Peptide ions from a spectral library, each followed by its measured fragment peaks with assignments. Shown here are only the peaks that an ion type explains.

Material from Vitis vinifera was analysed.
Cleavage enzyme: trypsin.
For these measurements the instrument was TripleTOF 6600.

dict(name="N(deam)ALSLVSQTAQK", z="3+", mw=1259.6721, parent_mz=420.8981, mz=np.array([662.342,369.177,482.259,447.256,500.267,575.319,147.111,346.209,201.123,159.077,387.192,761.429,257.160,599.351,173.128,187.072,472.270,644.345,645.315,258.146,323.159,130.086,183.109,216.099,275.165,331.679,557.308,558.300,571.343,744.376,669.345,743.404]), intensity=np.array([100,66,57,50,29,29,23,18,17,16,16,16,15,15,12,12,12,12,12,9,9,6,6,6,6,6,6,6,6,6,3,3]), ion=["y6","b4-H2O","b5-H2O","y4","b5","y5","y1","y3","LS internal","a2","b4","y7","y2-H2O","b6","LS-CO internal","b2","y9-H2O^2+","y6-H2O","y6-NH3","y2-NH3","y6-NH3^2+","y1-NH3","LS-H2O internal","SQ internal","y2","y6^2+","y5-H2O","y5-NH3","a6","y7-NH3","b7-NH3","y7-H2O"])
Probability correct: 99%